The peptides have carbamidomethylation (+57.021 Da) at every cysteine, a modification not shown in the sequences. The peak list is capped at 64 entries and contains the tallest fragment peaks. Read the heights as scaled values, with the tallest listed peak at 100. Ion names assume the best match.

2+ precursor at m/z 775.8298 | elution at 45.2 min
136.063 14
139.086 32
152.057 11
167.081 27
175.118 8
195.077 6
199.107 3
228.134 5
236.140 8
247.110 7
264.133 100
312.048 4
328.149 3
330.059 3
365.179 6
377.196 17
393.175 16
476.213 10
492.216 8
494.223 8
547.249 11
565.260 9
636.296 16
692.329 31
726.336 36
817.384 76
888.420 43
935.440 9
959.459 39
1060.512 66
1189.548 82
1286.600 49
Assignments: {"b3-H3PO4": 264.133, "y11": 1189.548, "y7": 817.384, "y10": 1060.512, "y12": 1286.600, "y8": 888.420, "y9": 959.459, "y13^2": 692.329, "b2-H3PO4": 167.081, "y3": 377.196, "b4-H3PO4": 393.175, "b7-H3PO4": 636.296, "b6-H3PO4": 565.260, "b5-H3PO4": 494.223, "y1": 175.118, "PET internal": 328.149}
Candidate: S[+79.9663]PPETAAPVEDMAR (confidence 0.99)
PTMs: phosphorylation on S1; Monoisotopic mass: 1549.6484 Da; Backbone bonds with an ion: 9 of 13; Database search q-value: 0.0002; Residues the ladder does not order: P8-D11, M12-A13

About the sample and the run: The specimen is from Homo sapiens. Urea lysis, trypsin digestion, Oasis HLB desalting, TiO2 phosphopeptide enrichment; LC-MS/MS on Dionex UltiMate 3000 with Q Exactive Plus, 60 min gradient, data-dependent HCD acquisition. The sample: material: cancer cell line. Protein digestion was performed with trypsin. The instrument in this experiment was Q Exactive Plus.